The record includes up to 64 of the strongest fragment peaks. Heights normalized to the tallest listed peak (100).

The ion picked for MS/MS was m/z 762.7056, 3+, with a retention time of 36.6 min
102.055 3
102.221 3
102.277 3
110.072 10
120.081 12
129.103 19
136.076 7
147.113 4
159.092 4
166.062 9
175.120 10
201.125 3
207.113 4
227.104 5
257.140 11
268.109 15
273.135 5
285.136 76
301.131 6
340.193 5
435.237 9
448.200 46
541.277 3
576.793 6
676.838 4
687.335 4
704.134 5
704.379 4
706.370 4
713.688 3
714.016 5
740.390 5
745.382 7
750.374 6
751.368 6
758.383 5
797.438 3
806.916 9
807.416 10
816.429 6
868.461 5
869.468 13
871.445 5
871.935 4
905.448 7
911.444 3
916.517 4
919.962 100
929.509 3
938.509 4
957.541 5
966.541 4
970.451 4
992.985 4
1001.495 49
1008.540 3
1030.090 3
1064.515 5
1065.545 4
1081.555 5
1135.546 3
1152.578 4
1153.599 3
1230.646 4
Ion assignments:
imm(E)	102.06
imm(H)	110.07
imm(F)	120.08
imm(Y)	136.08
y1	175.12
int. PE	227.10
a2	257.14
b4++	273.14
b2	285.14
int. HY	301.13
y6++	435.24
b3	448.20
y8++	541.28
y9++	576.79
y11++	676.84
int. PELFAE	687.34
y17+++	713.69
y17+++ M+1	714.02
y12++	750.37
y13++	806.92
y13++ M+1	807.42
y6	869.47
y14++	871.45
y15-NH3++	911.44
y15++	919.96
y16-NH3++	992.99
y16++	1001.50
y8-NH3	1064.52
y8	1081.56
y9-NH3	1135.55
y9	1152.58
Top hit: FHYPELFAEAPDYFEVRR (prob. 99%)
PTMs: none
Theoretical neutral mass: 2285.0906 Da
Precursor error: +1.9 ppm
Matched intensity: 72%
Backbone bonds with an ion: 11 of 17
Species: Nitratidesulfovibrio vulgaris
Observed mass: 2285.095 Da

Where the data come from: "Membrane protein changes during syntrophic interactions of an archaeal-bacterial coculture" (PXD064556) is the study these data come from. The study's record names Nitratidesulfovibrio vulgaris str. Hildenborough and Methanococcus maripaludis S2. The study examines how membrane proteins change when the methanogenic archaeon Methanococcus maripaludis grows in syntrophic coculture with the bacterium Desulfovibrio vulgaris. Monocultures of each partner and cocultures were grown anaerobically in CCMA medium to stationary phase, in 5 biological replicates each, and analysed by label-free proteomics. Sample conditions: material: whole cells; medium: CCMA medium, anaerobic, 37 °C; time: stationary phase. Digestion of the proteins employed trypsin. Peptides were fragmented with HCD and the spectra were recorded on Orbitrap Exploris 480.